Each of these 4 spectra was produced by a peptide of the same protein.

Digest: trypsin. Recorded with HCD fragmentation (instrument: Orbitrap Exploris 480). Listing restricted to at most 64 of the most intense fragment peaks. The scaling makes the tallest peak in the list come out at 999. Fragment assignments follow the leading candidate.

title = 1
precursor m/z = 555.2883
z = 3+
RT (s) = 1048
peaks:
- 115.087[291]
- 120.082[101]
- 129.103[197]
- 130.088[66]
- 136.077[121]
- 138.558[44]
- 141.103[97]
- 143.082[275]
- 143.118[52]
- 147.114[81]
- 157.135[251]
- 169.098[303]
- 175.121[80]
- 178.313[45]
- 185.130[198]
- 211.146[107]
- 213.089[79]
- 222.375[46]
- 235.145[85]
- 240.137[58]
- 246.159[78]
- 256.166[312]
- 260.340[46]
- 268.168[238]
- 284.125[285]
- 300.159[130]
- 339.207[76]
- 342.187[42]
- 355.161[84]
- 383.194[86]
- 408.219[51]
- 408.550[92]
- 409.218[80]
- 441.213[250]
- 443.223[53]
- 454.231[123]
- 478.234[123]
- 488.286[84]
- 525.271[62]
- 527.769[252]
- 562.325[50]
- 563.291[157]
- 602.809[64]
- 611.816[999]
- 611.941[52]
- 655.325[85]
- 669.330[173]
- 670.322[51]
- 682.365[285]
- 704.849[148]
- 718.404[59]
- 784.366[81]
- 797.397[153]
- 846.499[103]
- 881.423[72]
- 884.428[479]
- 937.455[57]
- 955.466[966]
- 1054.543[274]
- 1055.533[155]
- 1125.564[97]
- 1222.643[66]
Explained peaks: 175.121 = y1 | 246.159 = y2 | 488.286 = y4 | 682.365 = y6 | 797.397 = y7 | 884.428 = y8 | 955.466 = y9 | 478.234 = y9^2 | 1054.543 = y10 | 527.769 = y10^2 | 1125.564 = y11 | 563.291 = y11^2 | 1222.643 = y12 | 611.816 = y12^2 | 669.330 = y13^2 | 704.849 = y14^2 | 143.082 = b2 | 256.166 = b3 | 937.455 = y9-H2O | 602.809 = y12-H2O^2 | 115.087 = a2 | 141.103 = internal PA-CO | 157.135 = internal AL-CO | 169.098 = internal PA | 185.130 = internal AL | 213.089 = internal DP | 268.168 = internal PAV | 284.125 = internal ADP | 300.159 = internal LAD | 339.207 = internal PAVA | 355.161 = internal ADPA | 383.194 = internal DPAV
Best match: AALADPAVASDGHELAR
Certainty: high, 99%

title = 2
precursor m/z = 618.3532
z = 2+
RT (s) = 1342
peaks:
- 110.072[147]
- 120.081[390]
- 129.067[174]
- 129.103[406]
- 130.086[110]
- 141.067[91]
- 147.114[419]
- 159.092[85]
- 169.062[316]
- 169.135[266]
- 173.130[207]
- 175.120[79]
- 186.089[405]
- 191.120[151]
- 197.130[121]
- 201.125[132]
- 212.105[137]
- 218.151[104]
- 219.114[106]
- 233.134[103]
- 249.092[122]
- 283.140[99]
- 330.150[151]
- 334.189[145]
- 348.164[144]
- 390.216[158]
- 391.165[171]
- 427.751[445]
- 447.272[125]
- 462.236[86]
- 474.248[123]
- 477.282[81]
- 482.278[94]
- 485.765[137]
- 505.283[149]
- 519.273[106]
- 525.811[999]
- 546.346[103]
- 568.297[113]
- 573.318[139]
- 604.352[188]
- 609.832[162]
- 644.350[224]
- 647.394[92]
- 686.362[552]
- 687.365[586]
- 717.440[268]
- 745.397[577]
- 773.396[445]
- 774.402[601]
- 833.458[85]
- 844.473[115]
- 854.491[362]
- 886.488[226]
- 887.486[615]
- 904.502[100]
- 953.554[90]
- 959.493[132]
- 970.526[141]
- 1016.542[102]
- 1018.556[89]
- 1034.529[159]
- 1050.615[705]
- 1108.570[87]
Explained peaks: 147.114 = y1 | 218.151 = y2 | 505.283 = y4 | 604.352 = y5 | 717.440 = y6 | 854.491 = y7 | 427.751 = y7^2 | 953.554 = y8 | 477.282 = y8^2 | 1050.615 = y9 | 525.811 = y9^2 | 186.089 = b2 | 283.140 = b3 | 519.273 = b5 | 1018.556 = b9 | 129.103 = y1-H2O | 130.086 = y1-NH3 | 201.125 = y2-NH3 | 169.062 = b2-NH3 | 609.832 = prec-NH3^2 | 334.189 = internal PVH | 447.272 = internal PVHL | 546.346 = internal PVHLV | 647.394 = internal PVHLVT | 110.072 = imm(H) | 159.092 = imm(W)
Best match: GQPVHLVTWAK
Certainty: high, 99%
Probable second peptide in the scan: AGFDVTAVQNGR (2+), giving 129.067 = b2 | 175.120 = y1 | 391.165 = b4 | 474.248 = y4 | 644.350 = y6 | 745.397 = y7 | 844.473 = y8 | 959.493 = y9

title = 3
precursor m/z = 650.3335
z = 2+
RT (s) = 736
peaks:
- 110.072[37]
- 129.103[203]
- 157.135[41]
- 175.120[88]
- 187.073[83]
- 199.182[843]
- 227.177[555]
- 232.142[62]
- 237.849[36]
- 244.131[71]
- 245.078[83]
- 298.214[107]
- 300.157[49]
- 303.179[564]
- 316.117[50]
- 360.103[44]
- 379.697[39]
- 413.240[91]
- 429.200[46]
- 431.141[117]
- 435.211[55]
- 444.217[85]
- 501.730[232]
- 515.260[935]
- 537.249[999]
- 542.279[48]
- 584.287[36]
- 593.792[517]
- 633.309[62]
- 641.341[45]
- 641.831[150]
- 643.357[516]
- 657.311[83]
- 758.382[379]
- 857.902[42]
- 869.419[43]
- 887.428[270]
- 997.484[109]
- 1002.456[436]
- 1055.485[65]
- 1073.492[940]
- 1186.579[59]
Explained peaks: 175.120 = y1 | 232.142 = y2 | 303.179 = y3 | 515.260 = y5 | 643.357 = y6 | 758.382 = y7 | 379.697 = y7^2 | 887.428 = y8 | 444.217 = y8^2 | 1002.456 = y9 | 501.730 = y9^2 | 1073.492 = y10 | 537.249 = y10^2 | 1186.579 = y11 | 593.792 = y11^2 | 227.177 = b2 | 298.214 = b3 | 413.240 = b4 | 542.279 = b5 | 657.311 = b6 | 997.484 = b9 | 869.419 = y8-H2O | 435.211 = y8-H2O^2 | 1055.485 = y10-H2O | 199.182 = a2 | 187.073 = internal AD | 244.131 = internal DK | 245.078 = internal DE | 300.157 = internal LAD | 316.117 = internal ADE | 360.103 = internal DED | 429.200 = internal LADE | 431.141 = internal ADED
Best match: LLADEDKPDAGR
Certainty: high, 99%

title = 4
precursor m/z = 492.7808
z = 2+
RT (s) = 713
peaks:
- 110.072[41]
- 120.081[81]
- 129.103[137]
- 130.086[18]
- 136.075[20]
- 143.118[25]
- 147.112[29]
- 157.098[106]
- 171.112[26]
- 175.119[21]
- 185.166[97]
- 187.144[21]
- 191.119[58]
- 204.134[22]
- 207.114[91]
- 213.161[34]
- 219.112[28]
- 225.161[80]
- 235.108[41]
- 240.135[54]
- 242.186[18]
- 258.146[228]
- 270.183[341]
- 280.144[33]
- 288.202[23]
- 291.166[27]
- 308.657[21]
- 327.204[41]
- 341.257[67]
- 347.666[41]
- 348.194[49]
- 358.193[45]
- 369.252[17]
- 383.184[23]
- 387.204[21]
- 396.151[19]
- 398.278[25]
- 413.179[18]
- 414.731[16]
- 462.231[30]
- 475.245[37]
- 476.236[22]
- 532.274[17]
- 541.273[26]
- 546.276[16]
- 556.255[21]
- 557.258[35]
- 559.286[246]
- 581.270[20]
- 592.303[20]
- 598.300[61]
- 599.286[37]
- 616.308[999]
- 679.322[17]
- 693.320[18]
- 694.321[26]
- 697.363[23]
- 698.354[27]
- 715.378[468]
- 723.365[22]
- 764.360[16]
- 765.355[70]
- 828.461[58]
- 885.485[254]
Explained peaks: 147.112 = y1 | 204.134 = y2 | 291.166 = y3 | 348.194 = y4 | 462.231 = y5 | 559.286 = y6 | 280.144 = y6^2 | 616.308 = y7 | 308.657 = y7^2 | 715.378 = y8 | 358.193 = y8^2 | 828.461 = y9 | 414.731 = y9^2 | 885.485 = y10 | 157.098 = b2 | 270.183 = b3 | 369.252 = b4 | 130.086 = y1-NH3 | 541.273 = y6-H2O | 598.300 = y7-H2O | 599.286 = y7-NH3 | 697.363 = y8-H2O | 698.354 = y8-NH3 | 129.103 = a2 | 242.186 = a3 | 341.257 = a4 | 143.118 = internal GL-CO | 171.112 = internal GL | 185.166 = internal LV-CO | 213.161 = internal LV | 327.204 = internal GLVG | 413.179 = internal PNGSG
Best match: VGLVGPNGSGK
Certainty: high, 99%

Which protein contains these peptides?
ABC transporter ATP-binding protein (C3Y92_18655, A0A4P6HSN8, Solidesulfovibrio carbinolicus).

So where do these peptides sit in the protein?
VGLVGPNGSGK (34-44), LLADEDKPDAGR (340-351), GQPVHLVTWAK (391-401), AALADPAVASDGHELAR (564-580).

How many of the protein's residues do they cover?
Of the 607 residues in the protein, the peptides cover 51, or 8%.